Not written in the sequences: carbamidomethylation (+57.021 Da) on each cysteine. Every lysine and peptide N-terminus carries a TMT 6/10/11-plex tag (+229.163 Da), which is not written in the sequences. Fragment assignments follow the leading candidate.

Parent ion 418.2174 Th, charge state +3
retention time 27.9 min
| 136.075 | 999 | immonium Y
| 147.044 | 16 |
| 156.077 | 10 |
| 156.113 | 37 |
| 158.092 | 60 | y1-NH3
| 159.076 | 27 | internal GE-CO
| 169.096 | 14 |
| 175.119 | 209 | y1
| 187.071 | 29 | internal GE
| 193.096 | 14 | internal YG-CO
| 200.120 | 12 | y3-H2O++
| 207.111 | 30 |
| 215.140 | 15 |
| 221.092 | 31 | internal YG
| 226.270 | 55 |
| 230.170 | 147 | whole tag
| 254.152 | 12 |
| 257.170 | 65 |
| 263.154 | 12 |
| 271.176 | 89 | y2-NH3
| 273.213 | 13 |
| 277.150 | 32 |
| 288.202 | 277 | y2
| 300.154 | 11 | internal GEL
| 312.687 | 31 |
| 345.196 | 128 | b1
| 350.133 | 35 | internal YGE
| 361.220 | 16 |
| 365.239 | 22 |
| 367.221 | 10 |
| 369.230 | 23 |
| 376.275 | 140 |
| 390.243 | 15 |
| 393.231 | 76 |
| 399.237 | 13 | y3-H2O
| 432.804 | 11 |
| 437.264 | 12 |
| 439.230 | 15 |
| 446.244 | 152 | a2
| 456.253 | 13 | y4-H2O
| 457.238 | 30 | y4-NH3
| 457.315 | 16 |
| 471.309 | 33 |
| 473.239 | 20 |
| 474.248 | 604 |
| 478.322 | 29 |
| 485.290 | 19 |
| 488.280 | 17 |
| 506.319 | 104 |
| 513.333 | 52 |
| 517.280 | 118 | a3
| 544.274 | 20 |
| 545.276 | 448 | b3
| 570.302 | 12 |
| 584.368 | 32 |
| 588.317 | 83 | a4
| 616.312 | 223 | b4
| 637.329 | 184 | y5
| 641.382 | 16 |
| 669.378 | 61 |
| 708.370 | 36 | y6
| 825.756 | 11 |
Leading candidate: DEAAYGELR
Confidence: 0.99
Chemical formula: C51[13C]4H86N13[15N]O19 | Calculated mass: 1251.6298 Da | Precursor mass error: +0.4 ppm | Matched intensity: 66% | Cleavages seen: 5 of 8 | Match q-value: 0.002 | Observed mass: 1251.630 Da

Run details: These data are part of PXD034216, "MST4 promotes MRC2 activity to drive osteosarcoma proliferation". Sample species: Homo sapiens. Sample details: strain: SaOS-2; material: osteosarcoma cells; tmt mix: MST4 overexpression and empty vector control, three replicates each. Proteins were digested with trypsin. Instrument: Orbitrap Fusion, HCD.